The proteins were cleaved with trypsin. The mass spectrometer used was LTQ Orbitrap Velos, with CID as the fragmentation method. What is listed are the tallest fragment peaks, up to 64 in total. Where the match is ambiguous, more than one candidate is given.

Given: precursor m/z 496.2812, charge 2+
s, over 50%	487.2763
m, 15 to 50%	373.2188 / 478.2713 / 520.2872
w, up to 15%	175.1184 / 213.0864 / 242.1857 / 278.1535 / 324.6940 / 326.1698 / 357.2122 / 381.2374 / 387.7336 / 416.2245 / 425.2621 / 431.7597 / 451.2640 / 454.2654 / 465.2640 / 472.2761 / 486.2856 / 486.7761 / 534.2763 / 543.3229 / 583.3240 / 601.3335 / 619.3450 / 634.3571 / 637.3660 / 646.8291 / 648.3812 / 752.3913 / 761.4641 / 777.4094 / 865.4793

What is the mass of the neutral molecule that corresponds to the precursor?
Neutral mass = 2 × (m/z − 1.00728) = 990.548 Da.

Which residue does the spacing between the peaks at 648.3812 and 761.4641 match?
The peaks are 113.0829 apart, matching leucine or isoleucine (L/I) with residue mass 113.0841.

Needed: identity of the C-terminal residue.
Arginine, i.e. R.

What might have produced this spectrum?
1. ETLKFPTR [confident]

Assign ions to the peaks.
175.1184 y1, 213.0864 b2-H2O, 242.1857 internal LK, 324.6940 y5++, 326.1698 b3-H2O, 373.2188 y3, 381.2374 y6++, 431.7597 y7++, 454.2654 b4-H2O, 472.2761 b4, 487.2763 p-H2O++, 520.2872 y4, 601.3335 b5-H2O, 619.3450 b5, 648.3812 y5, 761.4641 y6

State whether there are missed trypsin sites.
Yes: after K4 (1 in all).

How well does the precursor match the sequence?
Theory gives m/z 496.2822; the error is then -2.0 ppm.

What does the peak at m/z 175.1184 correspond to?
At m/z 175.1184: y1, corresponding to the last residue (R), charge 1+.